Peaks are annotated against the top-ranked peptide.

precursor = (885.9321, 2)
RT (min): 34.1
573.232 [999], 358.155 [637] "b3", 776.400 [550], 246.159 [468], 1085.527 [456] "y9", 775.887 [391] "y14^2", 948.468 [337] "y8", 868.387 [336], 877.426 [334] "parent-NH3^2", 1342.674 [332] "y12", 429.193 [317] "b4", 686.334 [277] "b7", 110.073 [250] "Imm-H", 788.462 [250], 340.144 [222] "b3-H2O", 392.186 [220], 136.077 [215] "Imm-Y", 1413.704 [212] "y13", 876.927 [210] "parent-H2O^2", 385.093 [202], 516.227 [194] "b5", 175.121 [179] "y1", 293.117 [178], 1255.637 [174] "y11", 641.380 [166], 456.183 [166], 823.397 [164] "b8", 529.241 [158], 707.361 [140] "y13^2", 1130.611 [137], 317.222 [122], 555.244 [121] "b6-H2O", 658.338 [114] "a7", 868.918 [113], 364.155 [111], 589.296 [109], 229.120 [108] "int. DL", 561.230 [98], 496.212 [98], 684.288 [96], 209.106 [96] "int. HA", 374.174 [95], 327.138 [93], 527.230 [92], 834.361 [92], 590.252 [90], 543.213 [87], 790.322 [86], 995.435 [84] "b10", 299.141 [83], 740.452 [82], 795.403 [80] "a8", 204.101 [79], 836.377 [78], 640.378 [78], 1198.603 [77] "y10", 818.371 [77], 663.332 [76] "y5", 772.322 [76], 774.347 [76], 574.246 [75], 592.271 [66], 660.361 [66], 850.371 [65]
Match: GYHASGLHGDLTQQMR
Reliability: very strong, 99%
Cleavages seen: 10 of 15
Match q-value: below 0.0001
Precursor neutral mass: 1769.850 Da
Stretches of unproven order: G1-Y2, G9-D10, T12-M15

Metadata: Experimental condition: material: bacterial cells; medium: meat simulation medium; time: exponential growth phase. Digestion was done with trypsin. Fragmentation was carried out by HCD, with Q Exactive HF-X as the instrument.